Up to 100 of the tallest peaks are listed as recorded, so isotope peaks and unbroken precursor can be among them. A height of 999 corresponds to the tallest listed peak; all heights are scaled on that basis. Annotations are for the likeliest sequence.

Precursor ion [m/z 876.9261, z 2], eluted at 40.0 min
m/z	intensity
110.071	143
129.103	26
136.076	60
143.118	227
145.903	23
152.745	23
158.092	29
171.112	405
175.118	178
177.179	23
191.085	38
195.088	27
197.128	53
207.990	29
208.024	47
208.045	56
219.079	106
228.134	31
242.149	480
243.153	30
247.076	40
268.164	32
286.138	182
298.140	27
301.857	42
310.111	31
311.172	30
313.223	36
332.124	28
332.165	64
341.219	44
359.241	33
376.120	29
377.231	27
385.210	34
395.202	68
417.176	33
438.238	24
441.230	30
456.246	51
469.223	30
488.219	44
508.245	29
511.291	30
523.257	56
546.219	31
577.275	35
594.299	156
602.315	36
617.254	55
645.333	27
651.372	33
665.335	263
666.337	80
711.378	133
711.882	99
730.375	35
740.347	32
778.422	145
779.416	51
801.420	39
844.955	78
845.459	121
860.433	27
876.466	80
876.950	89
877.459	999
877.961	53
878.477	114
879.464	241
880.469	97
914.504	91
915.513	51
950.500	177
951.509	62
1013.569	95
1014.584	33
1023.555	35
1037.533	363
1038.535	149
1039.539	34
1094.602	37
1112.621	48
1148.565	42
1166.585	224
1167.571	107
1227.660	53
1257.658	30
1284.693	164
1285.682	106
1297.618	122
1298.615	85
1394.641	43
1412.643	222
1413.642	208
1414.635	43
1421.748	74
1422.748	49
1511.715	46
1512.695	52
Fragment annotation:
175.118  y1+
395.202  y3+
523.257  y4+
594.299  y5+
665.335  y6+
778.422  y7+
879.464  y8+
950.500  y9+
1037.533  y10+
1166.585  y11+
1297.618  y12+
1412.643  y13+
1511.715  y14+
171.112  b2+
242.149  b3+
341.219  b4+
456.246  b5+
158.092  y1-NH3+
577.275  y5-NH3+
1148.565  y11-H2O+
1394.641  y13-H2O+
438.238  b5-H2O+
143.118  a2+
313.223  a4+
219.079  internal DM-CO
247.076  internal DM
286.138  internal AVD
385.210  internal VAVD
417.176  internal AVDM
136.076  imm Y
243.153  b3+ isotope
666.337  y6+ isotope
880.469  y8+ isotope
951.509  y9+ isotope
1038.535  y10+ isotope
1039.539  y10+ 2nd isotope
1298.615  y12+ isotope
1413.642  y13+ isotope
1414.635  y13+ 2nd isotope
Proposed peptide: AVAVDMESATIAAQGYR (confidence 90%)
Mods: none | Chemical formula: C74H121N21O26S | Calculated monoisotopic mass: 1751.8512 Da | Observed mass: 1751.838 Da | Stretches of unproven order: A1-V2, G15-Y16

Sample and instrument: Protease for the digest: trypsin. The measurements used Q Exactive as the mass spectrometer and HCD for fragmentation.